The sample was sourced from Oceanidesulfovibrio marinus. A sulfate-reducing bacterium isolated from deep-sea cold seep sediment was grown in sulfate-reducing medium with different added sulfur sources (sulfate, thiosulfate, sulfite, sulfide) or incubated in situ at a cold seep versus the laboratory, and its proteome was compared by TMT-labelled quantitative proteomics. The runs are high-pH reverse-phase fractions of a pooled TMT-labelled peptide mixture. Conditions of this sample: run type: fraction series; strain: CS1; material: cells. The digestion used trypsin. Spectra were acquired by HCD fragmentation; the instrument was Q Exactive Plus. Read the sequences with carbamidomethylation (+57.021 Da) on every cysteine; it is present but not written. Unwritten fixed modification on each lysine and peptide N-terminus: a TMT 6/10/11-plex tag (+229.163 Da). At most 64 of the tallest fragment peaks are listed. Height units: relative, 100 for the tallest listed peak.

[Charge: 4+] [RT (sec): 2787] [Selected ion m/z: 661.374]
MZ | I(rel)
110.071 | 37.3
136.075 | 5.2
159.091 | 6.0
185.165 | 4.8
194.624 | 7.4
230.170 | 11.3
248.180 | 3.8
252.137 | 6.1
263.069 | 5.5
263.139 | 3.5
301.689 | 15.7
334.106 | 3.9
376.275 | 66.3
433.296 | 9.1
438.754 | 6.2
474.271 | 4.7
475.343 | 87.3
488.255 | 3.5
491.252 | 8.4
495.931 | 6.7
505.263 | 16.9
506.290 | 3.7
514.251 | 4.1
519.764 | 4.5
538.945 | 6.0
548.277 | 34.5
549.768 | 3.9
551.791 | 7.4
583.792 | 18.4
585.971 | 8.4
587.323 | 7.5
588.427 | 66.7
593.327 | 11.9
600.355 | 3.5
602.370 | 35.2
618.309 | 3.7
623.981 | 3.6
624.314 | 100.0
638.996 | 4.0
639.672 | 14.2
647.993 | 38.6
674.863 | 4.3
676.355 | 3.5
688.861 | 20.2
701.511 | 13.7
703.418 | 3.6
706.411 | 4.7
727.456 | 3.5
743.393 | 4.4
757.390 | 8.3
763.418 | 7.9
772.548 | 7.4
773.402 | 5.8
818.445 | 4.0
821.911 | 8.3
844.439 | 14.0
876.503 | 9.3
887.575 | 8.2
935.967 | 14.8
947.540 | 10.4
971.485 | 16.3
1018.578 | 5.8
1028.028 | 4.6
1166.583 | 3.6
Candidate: EEVWAHGQPLHELDAIIVK, 0.99
Mods: only the fixed ones
Share of listed intensity explained: 73%
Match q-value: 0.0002
Organism: Oceanidesulfovibrio marinus
Marked peaks:
- b14+++, 624.314
- y2, 475.343
- y3, 588.427
- y1, 376.275
- b15+++, 647.993
- imm. H, 110.071
- b12+++, 548.277
- b10++, 688.861
- b8++, 583.792
- b11+++, 505.263
- b15++, 971.485
- b14++, 935.967
- b5, 844.439
- y4, 701.511
- tag ion, 230.170
- b13+++, 585.971
- b6++, 491.252
- b12++, 821.911
- b11++, 757.390
- y6, 887.575
- b3, 587.323
- y5, 772.548
- imm. W, 159.091
- b4, 773.402
- b16++, 1028.028
- b7++, 519.764
- b8, 1166.583
- y14+++, 600.355
- b2, 488.255
Apparently also in the isolation window: IQEYLAAM(ox)DTPEK (3+), giving y3 602.370, y4 703.418, b4 763.418, y5 818.445, b5 876.503, b6 947.540, b7 1018.578